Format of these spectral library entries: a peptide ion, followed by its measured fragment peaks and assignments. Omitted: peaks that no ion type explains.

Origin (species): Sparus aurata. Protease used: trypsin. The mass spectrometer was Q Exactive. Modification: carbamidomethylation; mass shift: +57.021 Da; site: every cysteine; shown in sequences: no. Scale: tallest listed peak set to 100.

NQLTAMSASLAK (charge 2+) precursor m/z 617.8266
• [86.097:41.9] (imm L/I)
• [87.056:28.9] (a1)
• [101.071:8.2] (imm Q)
• [104.053:8.6] (imm M)
• [129.102:19.3] (y1-H2O)
• [130.086:7.3] (y1-NH3)
• [147.112:17.6] (y1)
• [173.091:3.5] (int(TA))
• [187.143:3.8] (int(LT-CO))
• [197.128:4.5] (int(LT-H2O))
• [215.113:6.8] (a2)
• [215.138:5.2] (int(LT))
• [218.149:14.1] (y2)
• [225.097:4.1] (b2-H2O)
• [226.081:53.0] (b2-NH3)
• [242.149:3.5] (int(QL))
• [243.108:100.0] (b2)
• [290.113:4.9] (int(AMS))
• [331.232:7.4] (y3)
• [339.165:9.1] (b3-NH3)
• [356.191:27.2] (b3)
• [418.264:15.7] (y4)
• [439.228:3.5] (b4-H2O)
• [440.209:4.6] (b4-NH3)
• [489.301:9.5] (y5)
• [551.797:3.4] (y11-H2O++)
• [576.333:22.4] (y6)
• [707.372:24.8] (y7)
• [778.409:31.2] (y8)
• [879.456:56.8] (y9)
• [974.529:4.5] (y10-H2O)
• [992.540:36.6] (y10)
Conf.: very strong, 99%

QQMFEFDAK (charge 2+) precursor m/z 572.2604
• [84.044:50.7] (imm E-H2O)
• [84.081:49.3] (imm K-NH3)
• [88.039:9.2] (imm D)
• [101.071:28.6] (a1)
• [102.055:19.3] (imm E)
• [104.053:54.5] (imm M)
• [120.080:100.0] (imm F)
• [129.102:61.5] (y1-H2O)
• [130.086:31.3] (y1-NH3)
• [147.112:53.6] (y1)
• [200.138:16.9] (y2-H2O)
• [201.122:17.0] (y2-NH3)
• [218.149:80.1] (y2)
• [239.112:31.5] (b2-H2O)
• [240.096:50.5] (b2-NH3)
• [257.123:12.4] (b2)
• [277.117:16.8] (int(FE))
• [333.174:18.7] (y3)
• [370.152:9.4] (b3-H2O)
• [371.136:22.0] (b3-NH3)
• [480.242:26.8] (y4)
• [563.252:19.8] (precursor-H2O++)
• [609.284:25.5] (y5)
• [646.261:12.0] (b5-H2O)
• [756.351:30.5] (y6)
• [887.392:21.7] (y7)
• [908.355:18.1] (b7-H2O)
Conf.: very strong, 99%

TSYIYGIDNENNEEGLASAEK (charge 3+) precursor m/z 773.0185
• [171.075:18.5] (b2-H2O)
• [171.112:21.6] (int(GI))
• [185.127:17.2] (int(LA))
• [189.086:20.4] (b2)
• [201.122:23.5] (int(ID-CO))
• [229.116:15.4] (int(ID))
• [230.076:16.3] (int(DN))
• [244.091:22.9] (int(NE))
• [249.159:40.7] (int(YI-CO))
• [258.142:31.5] (y2-H2O)
• [276.154:33.4] (y2)
• [277.153:26.4] (int(YI))
• [334.137:100.0] (b3-H2O)
• [347.191:19.1] (y3)
• [352.148:64.3] (b3)
• [434.222:62.1] (y4)
• [449.200:15.4] (int(YGID))
• [465.232:24.3] (b4)
• [505.258:69.1] (y5)
• [667.305:18.6] (b6-H2O)
• [675.363:82.6] (y7)
• [804.404:72.5] (y8)
• [915.442:37.9] (y9-H2O)
• [933.450:35.0] (y9)
• [1047.488:21.4] (y10)
• [1161.531:21.2] (y11)
Conf.: very strong, 99%

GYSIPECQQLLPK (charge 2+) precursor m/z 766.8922
• [129.102:15.0] (y1-H2O)
• [130.086:5.8] (y1-NH3)
• [136.075:21.0] (imm Y)
• [147.112:13.9] (y1)
• [173.127:23.0] (int(SI-CO))
• [193.096:39.8] (a2)
• [199.107:7.0] (int(PE-CO))
• [201.122:4.8] (int(SI))
• [221.091:51.6] (b2)
• [226.154:8.7] (y2-H2O)
• [227.101:13.0] (int(PE))
• [244.164:56.1] (y2)
• [290.112:85.8] (b3-H2O)
• [308.122:71.7] (b3)
• [357.247:8.0] (y3)
• [387.131:12.0] (int(PEC))
• [403.195:13.0] (b4-H2O)
• [417.152:5.8] (int(CQQ))
• [470.331:4.1] (y4)
• [515.189:14.1] (int(PECQ))
• [530.236:6.2] (int(CQQL))
• [556.788:42.4] (y9++)
• [598.390:3.7] (y5)
• [613.331:3.4] (y10++)
• [643.247:23.5] (int(PECQQ))
• [756.329:41.1] (int(PECQQL))
• [886.475:11.9] (y7)
• [1015.518:7.8] (y8)
• [1112.569:100.0] (y9)
Conf.: very strong, 99%